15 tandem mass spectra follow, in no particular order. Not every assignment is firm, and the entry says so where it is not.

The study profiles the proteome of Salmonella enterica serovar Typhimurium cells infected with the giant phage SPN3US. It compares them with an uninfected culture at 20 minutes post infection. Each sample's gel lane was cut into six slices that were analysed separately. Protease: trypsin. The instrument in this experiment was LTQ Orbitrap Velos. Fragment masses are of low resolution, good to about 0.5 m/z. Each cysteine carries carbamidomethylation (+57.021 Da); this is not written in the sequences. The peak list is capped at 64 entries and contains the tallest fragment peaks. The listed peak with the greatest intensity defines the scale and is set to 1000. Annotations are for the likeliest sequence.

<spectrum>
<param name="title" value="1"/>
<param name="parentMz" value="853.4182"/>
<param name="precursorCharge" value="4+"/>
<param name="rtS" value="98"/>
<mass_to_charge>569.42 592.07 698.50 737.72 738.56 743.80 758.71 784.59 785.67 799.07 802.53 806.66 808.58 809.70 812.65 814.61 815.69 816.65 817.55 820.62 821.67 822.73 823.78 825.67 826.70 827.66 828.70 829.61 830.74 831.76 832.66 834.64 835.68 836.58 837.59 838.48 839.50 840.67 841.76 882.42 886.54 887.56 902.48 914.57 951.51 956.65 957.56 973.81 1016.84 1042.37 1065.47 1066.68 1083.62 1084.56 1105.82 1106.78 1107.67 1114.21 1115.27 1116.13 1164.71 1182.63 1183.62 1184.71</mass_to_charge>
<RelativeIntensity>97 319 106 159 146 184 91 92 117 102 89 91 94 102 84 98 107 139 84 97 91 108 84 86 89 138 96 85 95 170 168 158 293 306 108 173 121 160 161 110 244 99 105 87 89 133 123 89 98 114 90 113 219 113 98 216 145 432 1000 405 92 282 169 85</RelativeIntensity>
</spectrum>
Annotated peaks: 569.42 is b6 | 592.07 is b12 2+ | 698.50 is b7 | 902.48 is y7 | 951.51 is b10-H2O | 1083.62 is b11 | 1084.56 is b11 isotope | 1115.27 is y19 2+ | 1164.71 is y20 2+ or b12-H2O | 1182.63 is b12 | 1183.62 is b12 isotope
Peptide candidates: {"AVVEGLEGTLNVPVSDTVNWTNNVTYM[Dioxidation]LQSK": "25%", "AVVEGLEGTLNVPVSDTVNW[Dioxidation]TNNVTYMLQSK": "10%"}
Neutral mass: 3409.644 Da

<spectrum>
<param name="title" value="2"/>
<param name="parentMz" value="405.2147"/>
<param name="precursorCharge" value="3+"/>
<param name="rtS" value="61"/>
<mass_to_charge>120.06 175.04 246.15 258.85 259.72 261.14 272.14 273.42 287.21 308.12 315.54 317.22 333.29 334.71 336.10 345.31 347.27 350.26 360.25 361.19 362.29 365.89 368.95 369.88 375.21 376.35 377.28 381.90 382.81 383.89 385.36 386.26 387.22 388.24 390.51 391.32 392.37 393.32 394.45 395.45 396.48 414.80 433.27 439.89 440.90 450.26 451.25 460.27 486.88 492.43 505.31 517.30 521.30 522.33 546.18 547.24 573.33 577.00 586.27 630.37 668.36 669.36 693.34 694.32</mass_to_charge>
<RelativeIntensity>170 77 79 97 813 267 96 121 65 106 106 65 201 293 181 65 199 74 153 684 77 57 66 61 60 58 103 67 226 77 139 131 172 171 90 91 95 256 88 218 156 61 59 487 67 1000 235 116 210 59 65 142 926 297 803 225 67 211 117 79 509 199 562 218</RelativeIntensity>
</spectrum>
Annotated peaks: 120.06 is imm(F) | 246.15 is y2 | 261.14 is y5 2+ | 308.12 is a3 | 334.71 is y6 2+ | 336.10 is b3 | 347.27 is b6 2+ | 375.21 is y3-H2O | 382.81 is b7 2+ | 391.32 is y7 2+ | 393.32 is y3 | 394.45 is y3 isotope | 439.89 is y8 2+ | 450.26 is y4 | 451.25 is y4 isotope | 521.30 is y5 | 522.33 is y5 isotope | 546.18 is b5 | 547.24 is b5 isotope | 668.36 is y6 | 669.36 is y6 isotope | 693.34 is b6 | 694.32 is b6 isotope
Peptide candidates: {"[Delta:H(2)C(2)]-DGHPLFAGFVK": "75%"}
Neutral mass: 1212.622 Da

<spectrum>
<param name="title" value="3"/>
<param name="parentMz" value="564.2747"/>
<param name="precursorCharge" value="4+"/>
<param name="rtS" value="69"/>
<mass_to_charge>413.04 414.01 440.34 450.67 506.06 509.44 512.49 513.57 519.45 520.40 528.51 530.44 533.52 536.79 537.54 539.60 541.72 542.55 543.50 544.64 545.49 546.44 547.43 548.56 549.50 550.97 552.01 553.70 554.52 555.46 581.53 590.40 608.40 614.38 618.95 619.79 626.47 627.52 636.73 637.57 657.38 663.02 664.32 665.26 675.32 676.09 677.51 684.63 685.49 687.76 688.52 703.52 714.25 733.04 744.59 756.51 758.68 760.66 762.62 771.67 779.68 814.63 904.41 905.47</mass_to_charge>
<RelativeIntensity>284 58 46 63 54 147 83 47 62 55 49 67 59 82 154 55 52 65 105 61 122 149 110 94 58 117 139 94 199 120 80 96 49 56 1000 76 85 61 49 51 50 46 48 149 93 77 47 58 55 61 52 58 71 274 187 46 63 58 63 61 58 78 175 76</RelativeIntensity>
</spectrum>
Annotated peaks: 413.04 is y10 3+ or b4 | 509.44 is b9 2+ | 512.49 is b5 | 543.50 is y13 3+ | 618.95 is y10 2+ | 626.47 is b6 | 675.32 is y11 2+ | 733.04 is y12 2+ | 904.41 is b8 | 905.47 is b8 isotope
Peptide candidates: {"ISLVVNYDIPM[Oxidation]DSESYVHR as its M+1 isotope": "45%", "ISLVVNYDIPMDSESYVH[Oxidation]R as its M+1 isotope": "35%", "ISLVVNYDIP[Oxidation]MDSESYVHR as its M+1 isotope": "5%"}
Neutral mass: 2253.070 Da (M+1 peak)

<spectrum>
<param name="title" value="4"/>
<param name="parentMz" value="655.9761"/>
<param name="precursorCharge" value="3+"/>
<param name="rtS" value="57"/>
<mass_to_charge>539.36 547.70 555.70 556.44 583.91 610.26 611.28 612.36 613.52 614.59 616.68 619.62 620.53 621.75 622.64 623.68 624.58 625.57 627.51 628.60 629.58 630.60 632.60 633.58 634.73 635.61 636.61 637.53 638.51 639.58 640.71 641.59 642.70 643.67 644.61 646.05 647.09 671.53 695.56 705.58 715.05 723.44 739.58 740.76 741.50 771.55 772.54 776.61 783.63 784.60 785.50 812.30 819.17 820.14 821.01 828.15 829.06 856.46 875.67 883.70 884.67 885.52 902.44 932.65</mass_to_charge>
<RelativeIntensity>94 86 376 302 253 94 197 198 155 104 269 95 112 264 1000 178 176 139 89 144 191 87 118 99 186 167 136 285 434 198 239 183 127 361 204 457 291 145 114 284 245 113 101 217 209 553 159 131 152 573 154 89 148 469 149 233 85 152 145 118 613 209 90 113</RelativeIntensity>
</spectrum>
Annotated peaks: 555.70 is y8 2+ | 622.64 is y16 3+ | 705.58 is y11 2+ | 784.60 is y13 2+ | 820.14 is y14 2+ | 856.46 is b9 | 884.67 is y15 2+ | 902.44 is y6
Peptide candidates: {"TPEASALADAHYH[Oxidation]FTYR": "60%"}
Neutral mass: 1964.906 Da

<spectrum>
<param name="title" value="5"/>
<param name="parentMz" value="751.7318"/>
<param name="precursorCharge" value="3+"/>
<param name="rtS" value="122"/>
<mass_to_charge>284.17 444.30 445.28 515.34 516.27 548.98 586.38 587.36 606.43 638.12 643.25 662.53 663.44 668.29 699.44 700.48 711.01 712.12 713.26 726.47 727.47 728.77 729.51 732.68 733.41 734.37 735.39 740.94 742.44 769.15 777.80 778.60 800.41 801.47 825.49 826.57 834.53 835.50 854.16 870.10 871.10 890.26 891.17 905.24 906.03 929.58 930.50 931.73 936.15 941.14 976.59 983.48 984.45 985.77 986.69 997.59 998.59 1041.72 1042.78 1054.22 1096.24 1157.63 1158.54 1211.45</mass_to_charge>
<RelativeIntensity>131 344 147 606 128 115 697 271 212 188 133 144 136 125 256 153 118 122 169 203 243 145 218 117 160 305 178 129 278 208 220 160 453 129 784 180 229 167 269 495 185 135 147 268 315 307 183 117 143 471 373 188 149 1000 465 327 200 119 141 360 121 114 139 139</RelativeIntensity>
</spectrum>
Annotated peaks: 284.17 is b2 | 444.30 is y4 | 515.34 is y5 | 516.27 is y5 isotope | 548.98 is b10 2+ | 586.38 is y6 | 587.36 is y6 isotope | 606.43 is b11 2+ | 668.29 is b6 | 699.44 is y7 | 727.47 is b13 2+ | 777.80 is b14 2+ | 800.41 is y8 | 801.47 is y8 isotope | 825.49 is b15-H2O 2+ | 834.53 is b15 2+ | 870.10 is b16 2+ | 929.58 is y9 | 930.50 is y9 isotope | 941.14 is b18 2+ | 983.48 is b9 | 984.45 is b9 isotope | 985.77 is y19 2+ | 997.59 is b19 2+ | 1042.78 is y10 | 1054.22 is b20 2+ | 1157.63 is y11 | 1211.45 is b11
Peptide candidates: {"[Acetyl]-IQPSAEGEELDLETLAAALLK": "65%"}
Neutral mass: 2252.174 Da

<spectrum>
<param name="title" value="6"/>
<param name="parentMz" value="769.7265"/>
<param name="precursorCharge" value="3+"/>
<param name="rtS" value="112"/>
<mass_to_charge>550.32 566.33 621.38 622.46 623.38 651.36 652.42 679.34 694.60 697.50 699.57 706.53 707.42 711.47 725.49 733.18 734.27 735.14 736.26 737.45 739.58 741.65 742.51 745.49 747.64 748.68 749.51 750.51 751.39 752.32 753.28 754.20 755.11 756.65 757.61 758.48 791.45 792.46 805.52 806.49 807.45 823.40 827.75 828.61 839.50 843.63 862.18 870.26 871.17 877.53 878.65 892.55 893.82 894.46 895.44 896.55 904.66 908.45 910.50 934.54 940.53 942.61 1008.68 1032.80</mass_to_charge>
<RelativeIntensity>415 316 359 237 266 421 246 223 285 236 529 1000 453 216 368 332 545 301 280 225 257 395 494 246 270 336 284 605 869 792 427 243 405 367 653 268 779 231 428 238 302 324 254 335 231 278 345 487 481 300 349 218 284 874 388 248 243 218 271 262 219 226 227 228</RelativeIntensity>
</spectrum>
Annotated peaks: 550.32 is y4 | 566.33 is y10 2+ | 621.38 is y5 | 623.38 is y11 2+ | 651.36 is b5 | 791.45 is y7 | 792.46 is y7 isotope | 823.40 is b7 | 894.46 is b8 | 895.44 is b8 isotope | 904.66 is y8 | 942.61 is y18 2+
Peptide candidates: {"M[Oxidation]FENITAAPADP[Oxidation]ILGLADLFR": "60%", "M[Oxidation]FENITAAP[Oxidation]ADPILGLADLFR": "10%"}
Neutral mass: 2306.158 Da

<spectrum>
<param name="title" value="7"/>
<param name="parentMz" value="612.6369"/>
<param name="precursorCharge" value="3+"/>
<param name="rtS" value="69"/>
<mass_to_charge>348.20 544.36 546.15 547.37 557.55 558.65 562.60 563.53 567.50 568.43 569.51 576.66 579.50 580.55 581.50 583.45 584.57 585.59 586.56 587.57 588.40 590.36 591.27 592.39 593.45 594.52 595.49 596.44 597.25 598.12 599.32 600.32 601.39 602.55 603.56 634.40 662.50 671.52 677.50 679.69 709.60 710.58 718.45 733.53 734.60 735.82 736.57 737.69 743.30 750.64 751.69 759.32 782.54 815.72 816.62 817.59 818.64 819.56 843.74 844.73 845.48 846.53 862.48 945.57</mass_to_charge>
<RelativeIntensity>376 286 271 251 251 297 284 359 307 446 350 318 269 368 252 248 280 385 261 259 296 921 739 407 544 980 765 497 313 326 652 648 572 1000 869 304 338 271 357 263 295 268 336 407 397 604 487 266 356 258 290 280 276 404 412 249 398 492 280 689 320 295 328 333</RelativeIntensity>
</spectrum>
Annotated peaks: 580.55 is y10 2+ | 590.36 is b5 | 671.52 is b13 2+ or y12-H2O 2+ | 677.50 is b6 | 735.82 is b14 2+ | 819.56 is y14 2+ | 862.48 is b8
Peptide candidates: {"VVYDISGKPPATIEW[Dioxidation]E": "85%"}
Neutral mass: 1834.889 Da

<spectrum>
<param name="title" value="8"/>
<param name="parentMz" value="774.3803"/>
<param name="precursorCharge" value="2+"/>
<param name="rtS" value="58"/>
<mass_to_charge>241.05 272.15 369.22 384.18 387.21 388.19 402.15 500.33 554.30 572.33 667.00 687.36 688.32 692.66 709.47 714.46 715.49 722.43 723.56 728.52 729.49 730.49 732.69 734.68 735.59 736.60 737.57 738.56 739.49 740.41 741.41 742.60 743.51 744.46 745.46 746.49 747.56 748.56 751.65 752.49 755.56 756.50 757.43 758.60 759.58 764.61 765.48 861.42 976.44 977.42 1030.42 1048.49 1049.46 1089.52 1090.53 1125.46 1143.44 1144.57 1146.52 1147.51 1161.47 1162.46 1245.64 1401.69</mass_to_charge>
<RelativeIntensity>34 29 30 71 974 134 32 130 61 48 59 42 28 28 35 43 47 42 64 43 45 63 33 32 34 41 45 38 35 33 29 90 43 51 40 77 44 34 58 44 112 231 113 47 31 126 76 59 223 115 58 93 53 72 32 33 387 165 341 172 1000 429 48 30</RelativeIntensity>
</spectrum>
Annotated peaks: 272.15 is y2-H2O | 369.22 is y3-H2O | 384.18 is b5-H2O | 387.21 is y3 | 388.19 is y3 isotope | 402.15 is b5 | 500.33 is y4 | 554.30 is b7-H2O | 572.33 is b7 | 667.00 is y12 2+ | 687.36 is b8 | 746.49 is y6 | 747.56 is y6 isotope | 861.42 is y7 | 976.44 is y8 | 977.42 is y8 isotope | 1030.42 is b11-H2O | 1048.49 is b11 | 1049.46 is b11 isotope | 1089.52 is y9 | 1090.53 is y9 isotope | 1143.44 is b12-H2O | 1144.57 is b12-H2O isotope | 1146.52 is y10 | 1147.51 is y10 isotope | 1161.47 is b12 | 1162.46 is b12 isotope | 1245.64 is y11 | 1401.69 is b14
Peptide candidates: {"SGASVGIDDM[Oxidation]VIPE[Methyl]K": "90%"}
Neutral mass: 1546.746 Da

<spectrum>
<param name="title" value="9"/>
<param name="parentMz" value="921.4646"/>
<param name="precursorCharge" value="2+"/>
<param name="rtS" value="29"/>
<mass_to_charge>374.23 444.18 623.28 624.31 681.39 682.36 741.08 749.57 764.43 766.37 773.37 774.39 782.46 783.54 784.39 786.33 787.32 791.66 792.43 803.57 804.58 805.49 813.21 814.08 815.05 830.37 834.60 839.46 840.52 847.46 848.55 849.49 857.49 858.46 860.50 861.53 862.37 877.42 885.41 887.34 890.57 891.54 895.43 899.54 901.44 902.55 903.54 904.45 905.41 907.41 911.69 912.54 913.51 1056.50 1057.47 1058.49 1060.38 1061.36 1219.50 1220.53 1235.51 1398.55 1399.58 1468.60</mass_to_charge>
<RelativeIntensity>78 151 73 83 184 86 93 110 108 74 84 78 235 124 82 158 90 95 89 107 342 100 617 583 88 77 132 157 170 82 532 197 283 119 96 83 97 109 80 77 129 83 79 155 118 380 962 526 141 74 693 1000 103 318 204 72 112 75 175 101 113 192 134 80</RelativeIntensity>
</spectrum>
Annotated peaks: -
Peptide candidates: unassigned
Neutral mass: 1840.915 Da

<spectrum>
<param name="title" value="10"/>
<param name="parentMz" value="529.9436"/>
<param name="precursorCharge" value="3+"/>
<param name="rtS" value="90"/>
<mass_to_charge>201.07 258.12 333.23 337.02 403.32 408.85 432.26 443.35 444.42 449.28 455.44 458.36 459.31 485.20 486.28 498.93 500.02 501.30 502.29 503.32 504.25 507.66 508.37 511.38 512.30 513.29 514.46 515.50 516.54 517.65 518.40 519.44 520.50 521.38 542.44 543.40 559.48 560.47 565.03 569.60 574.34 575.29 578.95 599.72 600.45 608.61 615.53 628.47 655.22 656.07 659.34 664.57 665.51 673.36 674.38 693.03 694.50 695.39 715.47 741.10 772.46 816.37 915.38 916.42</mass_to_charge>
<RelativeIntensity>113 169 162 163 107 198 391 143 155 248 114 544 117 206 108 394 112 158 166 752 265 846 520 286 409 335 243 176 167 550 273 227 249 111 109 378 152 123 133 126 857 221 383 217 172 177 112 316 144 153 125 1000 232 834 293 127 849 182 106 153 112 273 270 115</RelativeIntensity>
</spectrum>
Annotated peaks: 201.07 is b2 | 333.23 is y3 | 408.85 is b8 2+ | 432.26 is y4 | 458.36 is b9 2+ | 498.93 is b10-H2O 2+ | 503.32 is y5 | 504.25 is y5 isotope | 507.66 is b10 2+ | 543.40 is b11 2+ | 574.34 is y6 | 575.29 is y6 isotope | 578.95 is b12 2+ | 628.47 is b13 2+ | 673.36 is y7 | 674.38 is y7 isotope | 693.03 is b14 2+ | 694.50 is y14 2+ | 772.46 is y8 | 816.37 is b8 | 915.38 is b9 | 916.42 is b9 isotope
Peptide candidates: {"SLTDAAQ[Deamidated]QVVAAVEGK": "50%", "SLTDAAQQ[Deamidated]VVAAVEGK": "40%"}
Neutral mass: 1586.809 Da

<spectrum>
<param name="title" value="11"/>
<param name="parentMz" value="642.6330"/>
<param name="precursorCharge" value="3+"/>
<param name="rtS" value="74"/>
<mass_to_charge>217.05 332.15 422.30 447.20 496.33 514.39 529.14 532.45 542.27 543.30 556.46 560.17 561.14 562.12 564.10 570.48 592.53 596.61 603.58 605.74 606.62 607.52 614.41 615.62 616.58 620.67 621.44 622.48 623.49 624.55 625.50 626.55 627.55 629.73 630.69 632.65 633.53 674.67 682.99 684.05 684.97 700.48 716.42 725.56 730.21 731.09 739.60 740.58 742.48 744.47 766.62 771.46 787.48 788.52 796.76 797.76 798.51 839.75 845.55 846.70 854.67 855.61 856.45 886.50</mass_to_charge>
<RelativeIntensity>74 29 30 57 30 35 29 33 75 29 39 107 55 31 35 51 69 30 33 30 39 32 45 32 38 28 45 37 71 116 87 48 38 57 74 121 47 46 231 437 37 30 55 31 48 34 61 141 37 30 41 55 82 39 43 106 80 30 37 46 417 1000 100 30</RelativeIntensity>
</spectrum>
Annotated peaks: -
Peptide candidates: unidentified
Neutral mass: 1924.877 Da

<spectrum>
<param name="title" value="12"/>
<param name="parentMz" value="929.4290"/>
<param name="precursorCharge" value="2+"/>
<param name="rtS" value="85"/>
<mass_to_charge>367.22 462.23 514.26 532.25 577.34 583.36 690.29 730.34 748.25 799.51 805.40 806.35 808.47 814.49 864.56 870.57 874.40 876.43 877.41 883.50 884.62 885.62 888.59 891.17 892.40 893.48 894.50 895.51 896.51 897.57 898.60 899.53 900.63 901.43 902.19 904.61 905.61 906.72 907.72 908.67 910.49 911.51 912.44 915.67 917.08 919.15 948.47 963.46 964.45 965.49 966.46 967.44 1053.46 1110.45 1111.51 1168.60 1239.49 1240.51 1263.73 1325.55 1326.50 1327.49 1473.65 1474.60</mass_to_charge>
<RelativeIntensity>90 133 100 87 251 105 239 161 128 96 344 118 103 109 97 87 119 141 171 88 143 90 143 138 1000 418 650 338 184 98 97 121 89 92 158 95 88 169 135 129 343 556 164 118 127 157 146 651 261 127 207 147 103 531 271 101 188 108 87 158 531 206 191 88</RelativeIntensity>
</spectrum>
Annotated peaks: 367.22 is b4-H2O | 462.23 is y4 | 514.26 is b5-H2O | 532.25 is b5 | 577.34 is y5 | 690.29 is y6 | 730.34 is b7-H2O | 748.25 is b7 | 805.40 is y7 | 806.35 is y7 isotope | 808.47 is y15 2+ | 874.40 is y8-H2O | 877.41 is b8-H2O | 892.40 is y8 | 893.48 is y8 isotope | 948.47 is b9-H2O | 963.46 is y9 | 964.45 is y9 isotope | 966.46 is b9 | 967.44 is b9 isotope | 1053.46 is b10 | 1110.45 is y10 | 1111.51 is y10 isotope | 1168.60 is b11 | 1239.49 is y11 | 1240.51 is y11 isotope | 1263.73 is b12-H2O | 1326.50 is y12 | 1327.49 is y12 isotope | 1473.65 is y13 | 1474.60 is y13 isotope
Peptide candidates: {"ELAAFSQ[Deamidated]FASDLDDATR": "98%"}
Neutral mass: 1856.843 Da

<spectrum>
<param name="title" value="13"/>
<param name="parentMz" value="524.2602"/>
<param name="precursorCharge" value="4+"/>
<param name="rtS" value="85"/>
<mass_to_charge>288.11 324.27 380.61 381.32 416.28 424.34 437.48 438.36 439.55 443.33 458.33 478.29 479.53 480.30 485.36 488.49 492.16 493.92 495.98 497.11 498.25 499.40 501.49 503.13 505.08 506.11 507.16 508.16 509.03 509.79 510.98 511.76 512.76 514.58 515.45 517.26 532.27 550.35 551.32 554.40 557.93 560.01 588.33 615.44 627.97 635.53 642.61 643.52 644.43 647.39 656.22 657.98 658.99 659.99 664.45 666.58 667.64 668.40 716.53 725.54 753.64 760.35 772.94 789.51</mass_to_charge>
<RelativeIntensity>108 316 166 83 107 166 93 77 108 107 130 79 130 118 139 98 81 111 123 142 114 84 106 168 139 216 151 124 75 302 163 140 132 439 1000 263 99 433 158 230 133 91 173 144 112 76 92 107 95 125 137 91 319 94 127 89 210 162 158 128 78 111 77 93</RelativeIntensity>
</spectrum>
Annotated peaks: -
Peptide candidates: unassigned
Neutral mass: 2093.012 Da

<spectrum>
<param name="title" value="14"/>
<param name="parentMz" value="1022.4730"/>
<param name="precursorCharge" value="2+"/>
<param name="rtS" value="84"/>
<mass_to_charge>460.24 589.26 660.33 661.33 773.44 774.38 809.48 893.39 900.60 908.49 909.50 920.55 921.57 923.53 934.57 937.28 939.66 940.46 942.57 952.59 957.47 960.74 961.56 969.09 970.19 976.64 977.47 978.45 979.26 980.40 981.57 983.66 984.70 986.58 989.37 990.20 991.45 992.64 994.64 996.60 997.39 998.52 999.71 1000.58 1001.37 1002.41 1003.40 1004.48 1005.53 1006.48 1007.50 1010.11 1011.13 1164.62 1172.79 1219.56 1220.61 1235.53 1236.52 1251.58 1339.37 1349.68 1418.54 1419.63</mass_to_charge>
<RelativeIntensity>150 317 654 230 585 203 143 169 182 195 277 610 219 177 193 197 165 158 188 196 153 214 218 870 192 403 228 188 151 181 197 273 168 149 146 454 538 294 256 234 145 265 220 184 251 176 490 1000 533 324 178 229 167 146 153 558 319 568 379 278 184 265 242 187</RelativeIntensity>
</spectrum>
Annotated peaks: 460.24 is y5 | 589.26 is y6 | 660.33 is y7 | 773.44 is y8 | 774.38 is y8 isotope | 909.50 is y16 2+ | 920.55 is y9 | 921.57 is y9 isotope | 991.45 is y10 | 992.64 is y10 isotope | 1251.58 is y12
Peptide candidates: {"LLYECNPM[Dioxidation]AFLAEQAGGK": "35%"}
Neutral mass: 2042.931 Da

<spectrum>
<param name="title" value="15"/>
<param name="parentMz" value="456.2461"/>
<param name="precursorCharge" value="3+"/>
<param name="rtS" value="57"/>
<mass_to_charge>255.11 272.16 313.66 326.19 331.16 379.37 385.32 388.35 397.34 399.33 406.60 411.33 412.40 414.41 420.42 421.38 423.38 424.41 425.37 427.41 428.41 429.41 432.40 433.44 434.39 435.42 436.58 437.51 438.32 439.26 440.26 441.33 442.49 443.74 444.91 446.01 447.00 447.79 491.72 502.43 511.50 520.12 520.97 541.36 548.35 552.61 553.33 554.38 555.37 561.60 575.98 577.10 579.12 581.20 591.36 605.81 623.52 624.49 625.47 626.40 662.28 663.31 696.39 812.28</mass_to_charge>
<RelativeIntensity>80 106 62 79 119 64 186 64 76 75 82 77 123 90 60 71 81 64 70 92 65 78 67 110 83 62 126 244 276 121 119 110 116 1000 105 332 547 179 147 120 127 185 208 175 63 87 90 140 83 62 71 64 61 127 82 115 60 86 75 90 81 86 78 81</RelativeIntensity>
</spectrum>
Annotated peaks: 272.16 is y2 | 385.32 is y3 | 406.60 is b9 2+ or y8 2+ | 438.32 is y4-H2O | 491.72 is b11 2+ | 541.36 is y11 2+ | 548.35 is b12 2+ | 605.81 is y12 2+ | 626.40 is y6 | 812.28 is b9
Peptide candidates: {"GVQ[Deamidated]PGDSVAVALPR": "80%"}
Neutral mass: 1365.716 Da